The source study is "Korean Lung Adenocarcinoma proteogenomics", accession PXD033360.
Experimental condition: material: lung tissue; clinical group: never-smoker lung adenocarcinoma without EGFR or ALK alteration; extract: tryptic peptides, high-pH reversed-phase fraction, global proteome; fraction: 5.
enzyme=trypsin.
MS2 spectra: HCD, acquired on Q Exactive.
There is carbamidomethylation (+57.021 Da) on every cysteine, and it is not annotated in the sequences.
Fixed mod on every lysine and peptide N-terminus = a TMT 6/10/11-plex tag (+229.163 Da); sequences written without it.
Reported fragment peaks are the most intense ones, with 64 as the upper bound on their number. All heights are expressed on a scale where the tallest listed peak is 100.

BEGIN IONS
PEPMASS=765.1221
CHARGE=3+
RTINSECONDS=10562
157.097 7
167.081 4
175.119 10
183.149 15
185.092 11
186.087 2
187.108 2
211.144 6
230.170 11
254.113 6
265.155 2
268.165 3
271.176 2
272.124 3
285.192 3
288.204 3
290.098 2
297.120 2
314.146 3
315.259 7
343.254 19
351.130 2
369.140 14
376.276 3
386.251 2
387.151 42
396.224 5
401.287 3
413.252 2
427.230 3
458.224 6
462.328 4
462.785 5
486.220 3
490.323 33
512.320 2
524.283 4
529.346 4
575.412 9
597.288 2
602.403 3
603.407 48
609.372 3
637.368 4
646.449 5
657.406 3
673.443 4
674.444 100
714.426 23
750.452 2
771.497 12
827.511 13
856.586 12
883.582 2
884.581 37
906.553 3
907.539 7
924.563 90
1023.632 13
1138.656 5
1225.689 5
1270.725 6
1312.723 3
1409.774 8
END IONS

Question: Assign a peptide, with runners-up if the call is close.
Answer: LFLAPLPSSDVPLGQQLLR (confidence 99%)

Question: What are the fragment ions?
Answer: 175.119 y(1), 288.204 y(2), 401.287 y(3), 529.346 y(4), 657.406 y(5), 714.426 y(6), 827.511 y(7), 924.563 y(8), 462.785 y(8)(2+), 1023.632 y(9), 512.320 y(9)(2+), 1138.656 y(10), 1225.689 y(11), 1312.723 y(12), 1409.774 y(13), 343.254 b(1), 490.323 b(2), 603.407 b(3), 674.444 b(4), 771.497 b(5), 884.581 b(6), 1270.725 b(10), 271.176 y(2)-NH3, 907.539 y(8)-NH3, 315.259 a(1), 462.328 a(2), 575.412 a(3), 646.449 a(4), 856.586 a(6), 157.097 internal PS-CO, 167.081 internal PS-H2O, 183.149 internal PL-CO, 185.092 internal PS, 186.087 internal GQ, 211.144 internal PL, 254.113 internal PSS-H2O, 268.165 internal PLG, 272.124 internal PSS, 290.098 internal SSD, 314.146 internal GQQ, 387.151 internal PSSD, 396.224 internal PLGQ, 427.230 internal LGQQ, 486.220 internal PSSDV, 524.283 internal PLGQQ, 597.288 internal PLPSSD, 637.368 internal PLGQQL, 230.170 tag ion

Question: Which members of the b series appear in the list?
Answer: b1, b2, b3, b4, b5, b6 and b10.

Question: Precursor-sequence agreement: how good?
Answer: Error in ppm: +1.6 (calculated m/z 765.1209).

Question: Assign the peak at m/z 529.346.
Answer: The ion y(4) accounts for m/z 529.346: the last 4 residues (QLLR), charge 1+.